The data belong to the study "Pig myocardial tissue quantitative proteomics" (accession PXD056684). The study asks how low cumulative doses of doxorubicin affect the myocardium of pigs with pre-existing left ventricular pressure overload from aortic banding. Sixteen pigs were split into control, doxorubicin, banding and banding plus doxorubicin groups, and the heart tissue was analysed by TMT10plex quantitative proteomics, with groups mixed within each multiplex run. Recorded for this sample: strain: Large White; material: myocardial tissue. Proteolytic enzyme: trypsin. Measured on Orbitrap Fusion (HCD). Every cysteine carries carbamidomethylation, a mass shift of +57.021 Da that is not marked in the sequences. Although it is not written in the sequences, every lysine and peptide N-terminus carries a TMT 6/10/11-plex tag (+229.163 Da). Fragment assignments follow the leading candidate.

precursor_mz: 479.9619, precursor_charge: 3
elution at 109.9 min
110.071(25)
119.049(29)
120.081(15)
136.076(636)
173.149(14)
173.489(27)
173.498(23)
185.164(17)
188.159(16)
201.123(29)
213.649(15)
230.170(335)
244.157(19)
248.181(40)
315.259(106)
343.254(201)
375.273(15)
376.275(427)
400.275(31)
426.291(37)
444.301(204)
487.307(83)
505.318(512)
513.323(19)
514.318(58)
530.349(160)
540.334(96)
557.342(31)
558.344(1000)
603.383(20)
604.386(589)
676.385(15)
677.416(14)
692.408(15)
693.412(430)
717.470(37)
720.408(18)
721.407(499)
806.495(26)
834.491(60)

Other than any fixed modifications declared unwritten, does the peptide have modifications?
No, none to report.

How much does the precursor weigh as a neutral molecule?
1436.864 Da = 3 × (m/z − 1.00728).

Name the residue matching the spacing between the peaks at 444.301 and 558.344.
Delta = 114.043; match: asparagine (N) (residue mass 114.043).

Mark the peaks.
376.28 = y1 +K, 505.32 = y2 +E, 604.39 = y3 +V, 717.47 = y4 +I, 343.25 = b1 +I, 444.30 = b2 +T, 558.34 = b3 +N, 721.41 = b4 +Y, 834.49 = b5 +I, 487.31 = y2-H2O, 244.16 = y2-H2O^2, 426.29 = b2-H2O, 540.33 = b3-H2O, 315.26 = a1, 530.35 = a3, 693.41 = a4, 806.50 = a5, 136.08 = Y immonium, 230.17 = tag ion

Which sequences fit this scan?
- ITNYIVEK, 0.99